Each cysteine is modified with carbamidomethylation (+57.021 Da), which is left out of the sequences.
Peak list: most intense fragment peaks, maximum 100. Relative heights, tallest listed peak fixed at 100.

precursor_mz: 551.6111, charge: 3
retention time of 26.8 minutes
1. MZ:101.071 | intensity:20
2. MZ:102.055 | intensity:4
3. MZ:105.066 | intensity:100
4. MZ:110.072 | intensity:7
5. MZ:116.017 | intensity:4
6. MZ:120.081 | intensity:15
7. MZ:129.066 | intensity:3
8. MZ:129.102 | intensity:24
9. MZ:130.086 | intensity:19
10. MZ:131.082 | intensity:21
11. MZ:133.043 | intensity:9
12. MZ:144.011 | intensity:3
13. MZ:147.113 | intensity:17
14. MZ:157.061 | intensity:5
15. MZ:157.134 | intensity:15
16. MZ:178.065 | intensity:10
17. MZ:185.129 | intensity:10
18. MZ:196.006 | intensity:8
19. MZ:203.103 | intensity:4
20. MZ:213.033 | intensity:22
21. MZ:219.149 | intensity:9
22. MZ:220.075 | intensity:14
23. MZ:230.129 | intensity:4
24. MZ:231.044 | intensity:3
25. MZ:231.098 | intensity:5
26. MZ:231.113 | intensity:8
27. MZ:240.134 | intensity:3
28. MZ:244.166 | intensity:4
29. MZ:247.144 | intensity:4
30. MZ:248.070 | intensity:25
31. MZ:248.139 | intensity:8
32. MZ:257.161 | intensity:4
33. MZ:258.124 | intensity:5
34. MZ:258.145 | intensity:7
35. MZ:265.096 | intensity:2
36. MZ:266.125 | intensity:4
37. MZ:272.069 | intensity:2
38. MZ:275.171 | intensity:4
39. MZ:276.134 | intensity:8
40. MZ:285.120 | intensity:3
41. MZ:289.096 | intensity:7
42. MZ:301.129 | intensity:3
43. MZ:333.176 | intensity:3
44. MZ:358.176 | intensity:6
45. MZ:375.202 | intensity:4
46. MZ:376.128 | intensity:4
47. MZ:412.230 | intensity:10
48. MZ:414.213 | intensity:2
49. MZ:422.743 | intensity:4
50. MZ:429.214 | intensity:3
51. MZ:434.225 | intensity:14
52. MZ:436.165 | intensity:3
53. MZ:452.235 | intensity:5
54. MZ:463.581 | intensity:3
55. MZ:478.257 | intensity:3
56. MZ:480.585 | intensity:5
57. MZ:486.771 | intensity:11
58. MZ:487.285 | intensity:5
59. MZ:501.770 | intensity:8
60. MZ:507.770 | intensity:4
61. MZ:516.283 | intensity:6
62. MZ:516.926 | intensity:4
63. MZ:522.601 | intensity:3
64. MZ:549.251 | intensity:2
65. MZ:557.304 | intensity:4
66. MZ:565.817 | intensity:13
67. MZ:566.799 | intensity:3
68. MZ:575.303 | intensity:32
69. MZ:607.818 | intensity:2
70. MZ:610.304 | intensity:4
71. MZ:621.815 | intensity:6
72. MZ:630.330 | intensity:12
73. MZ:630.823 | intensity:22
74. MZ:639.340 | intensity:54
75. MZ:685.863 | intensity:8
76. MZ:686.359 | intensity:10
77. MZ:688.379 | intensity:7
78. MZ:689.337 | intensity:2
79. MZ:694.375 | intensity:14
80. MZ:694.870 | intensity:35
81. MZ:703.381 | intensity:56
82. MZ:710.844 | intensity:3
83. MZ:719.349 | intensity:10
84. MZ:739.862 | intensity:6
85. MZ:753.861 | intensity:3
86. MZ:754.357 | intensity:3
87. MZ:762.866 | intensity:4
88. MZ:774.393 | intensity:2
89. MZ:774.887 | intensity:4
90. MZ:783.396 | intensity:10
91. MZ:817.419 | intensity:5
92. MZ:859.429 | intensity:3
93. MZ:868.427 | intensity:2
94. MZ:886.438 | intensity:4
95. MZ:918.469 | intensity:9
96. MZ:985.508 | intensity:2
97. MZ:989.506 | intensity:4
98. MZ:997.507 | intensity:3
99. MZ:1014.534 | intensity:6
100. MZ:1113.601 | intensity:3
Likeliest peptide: SCQFVAVRRDTGEK (secure)
Modifications: only the fixed ones; Calculated monoisotopic mass: 1651.8100 Da; Error: +0.9 ppm; Explained intensity: 38%; Observed mass: 1651.811 Da; Residues whose order the peaks leave open: A6-R9
Assignments: 101.071 (imm Q); 102.055 (imm E); 120.081 (imm F); 129.102 (y1-H2O+); 130.086 (y1-NH3+); 133.043 (imm C(cam)); 147.113 (y1+); 220.075 (a2+); 248.070 (b2+); 258.145 (y2-H2O+); 266.125 (y5-H2O++); 333.176 (y3+); 375.202 (int(QFV)); 376.128 (b3+); 434.225 (y4+); 436.165 (int(CQF)); 507.770 (y9-NH3++); 516.283 (y9++); 522.601 (y13+++); 549.251 (y5+); 557.304 (y10-NH3++); 565.817 (y10++); 610.304 (b10++); 689.337 (b12++); 694.375 (y12-H2O++); 694.870 (y12-NH3++); 703.381 (y12++); 753.861 (b13++); 754.357 (b13++ isotope); 774.393 (y13-H2O++); 774.887 (y13-NH3++); 783.396 (y13++); 1014.534 (y9-NH3+); 1113.601 (y10-NH3+)
Likely co-fragmented peptide: LATELYHQK, 2+, precursor 551.80. Ions: 185.129 (b2+); 275.171 (y2+); 412.230 (y3+); 688.379 (y5+); 817.419 (y6+); 918.469 (y7+); 989.506 (y8+)

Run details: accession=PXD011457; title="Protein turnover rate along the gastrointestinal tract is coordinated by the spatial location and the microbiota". Organism(s): Mus musculus. Experimental condition: fraction: SAX fraction pH 11. Digestion of the proteins employed trypsin. Fragmentation was carried out by HCD.